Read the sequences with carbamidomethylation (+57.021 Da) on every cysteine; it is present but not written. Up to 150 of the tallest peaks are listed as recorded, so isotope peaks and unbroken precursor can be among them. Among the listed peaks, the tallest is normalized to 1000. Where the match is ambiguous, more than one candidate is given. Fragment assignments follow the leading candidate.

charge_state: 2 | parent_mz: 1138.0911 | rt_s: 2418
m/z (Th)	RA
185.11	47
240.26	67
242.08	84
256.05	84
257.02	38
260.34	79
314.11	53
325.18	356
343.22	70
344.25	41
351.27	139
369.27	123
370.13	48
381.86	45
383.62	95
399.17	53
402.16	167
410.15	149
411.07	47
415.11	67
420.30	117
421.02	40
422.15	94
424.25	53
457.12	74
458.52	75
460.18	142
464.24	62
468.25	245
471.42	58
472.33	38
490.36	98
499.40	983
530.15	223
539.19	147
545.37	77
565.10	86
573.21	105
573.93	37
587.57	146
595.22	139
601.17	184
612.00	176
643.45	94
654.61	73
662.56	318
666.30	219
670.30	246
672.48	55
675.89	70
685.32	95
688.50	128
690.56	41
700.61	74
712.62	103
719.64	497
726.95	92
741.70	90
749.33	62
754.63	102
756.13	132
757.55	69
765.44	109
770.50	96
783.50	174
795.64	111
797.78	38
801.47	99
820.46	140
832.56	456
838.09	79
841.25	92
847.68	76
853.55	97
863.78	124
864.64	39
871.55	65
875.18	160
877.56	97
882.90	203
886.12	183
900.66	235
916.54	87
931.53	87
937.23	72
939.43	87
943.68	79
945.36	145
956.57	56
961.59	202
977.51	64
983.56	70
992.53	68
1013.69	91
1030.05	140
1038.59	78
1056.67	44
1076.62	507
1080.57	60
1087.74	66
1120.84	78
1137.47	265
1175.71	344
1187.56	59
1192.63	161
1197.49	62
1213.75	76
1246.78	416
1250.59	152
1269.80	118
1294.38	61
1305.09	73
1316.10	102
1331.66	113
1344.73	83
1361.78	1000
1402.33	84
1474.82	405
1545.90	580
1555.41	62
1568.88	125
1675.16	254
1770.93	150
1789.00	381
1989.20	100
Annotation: 260.34 = y2; 499.40 = y5; 662.56 = y6; 719.64 = y7; 832.56 = y8; 961.59 = y9; 1076.62 = y10; 1175.71 = y11; 1246.78 = y12; 1361.78 = y13; 1474.82 = y14; 1545.90 = y15; 838.09 = y16^2+; 185.11 = b2; 801.47 = b8; 943.68 = y9-H2O; 1344.73 = y13-NH3; 672.48 = y13-H2O^2+; 369.27 = b4-H2O; 783.50 = b8-H2O; 458.52 = a5
Likeliest peptide: LATTVDEALDAVDEIGYPAAIK
Match confidence: very high, 99%
Alternative assignments: none close
Modified residues: none
Elemental formula: C101H163N23O36
Theoretical neutral mass: 2274.1631 Da
Precursor mass error: +2.0 ppm
Intensity explained: 37%
Cleavages seen: 14 of 21
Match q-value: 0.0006
Measured neutral mass: 2274.168 Da
Order not shown by the fragments: L1-A2, T3-D6, P18-A20, I21-K22

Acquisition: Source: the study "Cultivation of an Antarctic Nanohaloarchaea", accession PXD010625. The sample: run type: fraction series; organism: Candidatus Nanohaloarchaeum antarcticus with Halorubrum lacusprofundi (enrichment co-culture); material: cells (whole cell protein extract); extract: SDS-PAGE gel slice, in-gel trypsin digest; fraction: gel slice 52-95 kDa. The peptides come from proteins digested with trypsin. MS used: Orbitrap Fusion Lumos. Expect fragment mass errors of up to 0.5 m/z.